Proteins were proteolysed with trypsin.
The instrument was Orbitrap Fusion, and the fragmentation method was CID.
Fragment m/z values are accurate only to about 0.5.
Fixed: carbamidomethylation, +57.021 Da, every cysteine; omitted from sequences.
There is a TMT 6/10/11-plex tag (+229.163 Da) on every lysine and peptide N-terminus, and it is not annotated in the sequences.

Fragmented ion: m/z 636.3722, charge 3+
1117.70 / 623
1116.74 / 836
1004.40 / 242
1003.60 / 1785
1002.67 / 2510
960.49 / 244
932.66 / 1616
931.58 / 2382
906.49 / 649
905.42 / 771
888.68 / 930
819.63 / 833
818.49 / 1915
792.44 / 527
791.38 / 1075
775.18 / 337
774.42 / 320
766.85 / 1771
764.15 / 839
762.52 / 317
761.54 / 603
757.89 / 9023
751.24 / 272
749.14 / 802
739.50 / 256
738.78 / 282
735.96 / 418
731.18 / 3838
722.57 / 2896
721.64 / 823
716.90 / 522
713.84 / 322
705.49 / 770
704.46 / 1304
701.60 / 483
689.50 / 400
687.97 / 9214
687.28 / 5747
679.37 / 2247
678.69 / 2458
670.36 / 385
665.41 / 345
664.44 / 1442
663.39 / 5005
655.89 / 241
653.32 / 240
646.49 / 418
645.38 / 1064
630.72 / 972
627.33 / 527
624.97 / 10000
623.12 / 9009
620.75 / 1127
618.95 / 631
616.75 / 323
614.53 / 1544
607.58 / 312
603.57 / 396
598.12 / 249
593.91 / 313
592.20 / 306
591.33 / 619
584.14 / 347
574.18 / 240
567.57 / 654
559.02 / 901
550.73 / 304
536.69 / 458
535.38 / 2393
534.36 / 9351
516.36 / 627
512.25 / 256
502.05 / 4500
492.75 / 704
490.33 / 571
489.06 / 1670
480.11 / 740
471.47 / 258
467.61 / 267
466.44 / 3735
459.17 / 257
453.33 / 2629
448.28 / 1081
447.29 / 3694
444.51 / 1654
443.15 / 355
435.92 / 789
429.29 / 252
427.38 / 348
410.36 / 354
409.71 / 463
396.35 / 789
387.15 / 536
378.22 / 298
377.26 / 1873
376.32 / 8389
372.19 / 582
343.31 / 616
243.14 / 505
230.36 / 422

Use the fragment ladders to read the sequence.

The 3+ precursor at m/z 636.3722 corresponds to a neutral mass of 1906.095 Da.

Starting from water plus a proton (19.018), the y series reads from the C-terminus:
y1 376.32: +357.30 = K(+229.16)
y2 447.29: +70.97 = A
y3 534.36: +87.07 = S
y4 663.39: +129.03 = E
y5 791.38: +127.99 = Q
y6 905.42: +114.04 = N
Between the last y ion and the whole peptide (MH+): 1001.68 = a gap, not read here

Take a proton (1.007) as the start and read the b series from the N-terminus:
b1 343.31: +342.30 = L/I with the terminal +229.16
b2 490.33: +147.02 = F
b3 591.33: +101.00 = T
b4 704.46: +113.13 = L/I
b5 761.54: +57.08 = G
b6 818.49: +56.95 = G
b7 931.58: +113.09 = L/I
b8 1002.67: +71.09 = A
b9 1116.74: +114.07 = N

IFTLGGLANQESAK is the matched peptide, and its calculated mass is 1906.093 Da. These steps cannot tell L from I.

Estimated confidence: 99%
Assigned peaks: y3 534.36, b10^2+ 623.12, y1 376.32, b11^2+ 687.28, y4 663.39, b8^2+ 502.05, b12^2+ 731.18, b7^2+ 466.44, y2 447.29, y6^2+ 453.33, b8 1002.67, y3 M+1 535.38, b7 931.58, b6 818.49, y1 M+1 377.26, b8 M+1 1003.60, b13^2+ 766.85, y7^2+ 489.06, b7 M+1 932.66, y4 M+1 664.44, b4 704.46, y2 M+1 448.28, y5 791.38, y4-18 645.38, p-18^3+ 630.72, b9^2+ 559.02, b9 1116.74, b6 M+1 819.63, y6 905.42, b4 M+1 705.49, y3-18 516.36, b9 M+1 1117.70, b3 591.33, b1 343.31, b5 761.54, b2 490.33, y5 M+1 792.44, y4-18 M+1 646.49, b5 M+1 762.52, b3 M+1 592.20, y2-18 429.29